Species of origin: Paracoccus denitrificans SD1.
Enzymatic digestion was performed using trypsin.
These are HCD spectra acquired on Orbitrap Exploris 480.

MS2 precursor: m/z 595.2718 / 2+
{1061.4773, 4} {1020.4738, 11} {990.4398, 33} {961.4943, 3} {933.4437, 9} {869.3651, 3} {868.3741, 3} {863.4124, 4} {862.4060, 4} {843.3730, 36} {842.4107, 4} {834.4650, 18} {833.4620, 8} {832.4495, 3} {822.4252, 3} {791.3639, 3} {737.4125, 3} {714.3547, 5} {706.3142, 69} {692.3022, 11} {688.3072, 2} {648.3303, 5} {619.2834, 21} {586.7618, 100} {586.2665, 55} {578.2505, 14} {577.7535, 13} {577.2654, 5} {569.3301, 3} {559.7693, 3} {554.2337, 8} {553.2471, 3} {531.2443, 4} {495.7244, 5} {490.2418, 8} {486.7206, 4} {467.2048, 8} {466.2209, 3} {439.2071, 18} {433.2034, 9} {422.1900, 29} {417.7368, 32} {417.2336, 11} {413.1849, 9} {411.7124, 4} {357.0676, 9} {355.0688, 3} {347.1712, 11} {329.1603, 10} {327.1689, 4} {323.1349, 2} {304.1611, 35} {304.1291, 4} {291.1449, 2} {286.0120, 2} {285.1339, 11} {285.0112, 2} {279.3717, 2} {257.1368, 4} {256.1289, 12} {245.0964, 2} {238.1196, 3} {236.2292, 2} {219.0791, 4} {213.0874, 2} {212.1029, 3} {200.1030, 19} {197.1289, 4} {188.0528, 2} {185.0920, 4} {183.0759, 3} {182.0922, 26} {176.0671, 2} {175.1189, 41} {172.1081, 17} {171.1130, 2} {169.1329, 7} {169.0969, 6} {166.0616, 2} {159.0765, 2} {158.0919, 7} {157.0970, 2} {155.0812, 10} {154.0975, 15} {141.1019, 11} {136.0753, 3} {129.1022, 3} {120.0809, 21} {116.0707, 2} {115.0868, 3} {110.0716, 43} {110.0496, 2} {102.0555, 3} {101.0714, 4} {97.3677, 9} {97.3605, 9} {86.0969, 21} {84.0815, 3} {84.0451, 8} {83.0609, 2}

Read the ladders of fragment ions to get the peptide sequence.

Precursor m/z = 595.2718, charge = 2+, neutral mass = 1188.529 Da.

The y ladder begins at 19.018 (water plus a proton) and is read from the C-terminus:
y1 175.1189: +156.1011 = R
y2 304.1611: +129.0422 = E
y3 433.2034: +129.0423 = E
y4 619.2834: +186.0800 = W
y5 706.3142: +87.0308 = S
y6 843.3730: +137.0588 = H
y7 990.4398: +147.0668 = F
y8 1061.4773: +71.0375 = A
Subtracting the last y ion from MH+: 128.06 = Q

b ladder (N-terminus first), start = proton (1.007):
b2 200.1030: +199.0957 = a gap that fits A + Q (order open)
b3 347.1712: +147.0682 = F

The matched peptide reads QAFHSWEER and has a calculated mass of 1188.531 Da.

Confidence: 99%
Identified fragments: [(84.0451, "E-H2O immonium"), (101.0714, "a1"), (102.0555, "E immonium"), (110.0716, "H immonium"), (120.0809, "F immonium"), (158.0919, "y1-NH3"), (172.1081, "a2"), (175.1189, "y1"), (182.0922, "b2-H2O"), (183.0759, "b2-NH3"), (200.1030, "b2"), (285.1339, "FH internal"), (304.1611, "y2"), (329.1603, "b3-H2O"), (347.1712, "b3"), (413.1849, "y6-H2O 2+"), (422.1900, "y6 2+"), (433.2034, "y3"), (466.2209, "b4-H2O"), (467.2048, "b4-NH3"), (486.7206, "y7-H2O 2+"), (495.7244, "y7 2+"), (531.2443, "y8 2+"), (553.2471, "b5-H2O"), (554.2337, "b5-NH3"), (586.2665, "p-H2O 2+"), (586.7618, "p-NH3 2+"), (619.2834, "y4"), (688.3072, "y5-H2O"), (706.3142, "y5"), (843.3730, "y6"), (868.3741, "b7-H2O"), (990.4398, "y7"), (1061.4773, "y8")]